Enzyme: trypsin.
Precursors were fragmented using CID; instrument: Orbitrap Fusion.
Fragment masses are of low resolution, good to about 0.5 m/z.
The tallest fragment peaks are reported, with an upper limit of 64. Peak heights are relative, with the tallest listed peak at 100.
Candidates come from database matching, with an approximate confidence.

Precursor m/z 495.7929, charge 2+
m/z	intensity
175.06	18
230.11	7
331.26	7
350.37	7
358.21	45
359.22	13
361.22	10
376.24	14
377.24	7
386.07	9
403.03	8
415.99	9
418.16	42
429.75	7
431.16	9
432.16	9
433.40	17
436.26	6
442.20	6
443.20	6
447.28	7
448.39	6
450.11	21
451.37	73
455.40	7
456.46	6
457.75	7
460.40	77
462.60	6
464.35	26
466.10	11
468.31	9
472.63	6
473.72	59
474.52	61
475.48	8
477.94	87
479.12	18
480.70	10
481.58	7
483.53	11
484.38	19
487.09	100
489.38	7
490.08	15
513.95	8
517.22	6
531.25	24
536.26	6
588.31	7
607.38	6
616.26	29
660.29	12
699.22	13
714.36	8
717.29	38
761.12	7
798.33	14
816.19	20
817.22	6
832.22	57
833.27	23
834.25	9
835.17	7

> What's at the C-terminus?
Residue: arginine (R).

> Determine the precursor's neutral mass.
The calculation (m/z − 1.00728) × 2 returns 989.571 Da.

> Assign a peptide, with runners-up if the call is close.
[+229.1629]-TEGVTVR
Confidence in the match: 99%

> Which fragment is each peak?
175.06 y1, 531.25 y5, 660.29 y6, 460.40 b2, 517.22 b3, 616.26 b4, 717.29 b5, 442.20 b2-H2O, 798.33 b6-H2O, 432.16 a2, 588.31 a4, 487.09 parent-H2O++

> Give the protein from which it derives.
Glycine amidinotransferase, mitochondrial (GATM, P50440), residues 136 to 142.

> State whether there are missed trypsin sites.
None were missed.

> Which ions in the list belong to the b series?
b2, b3, b4 and b5.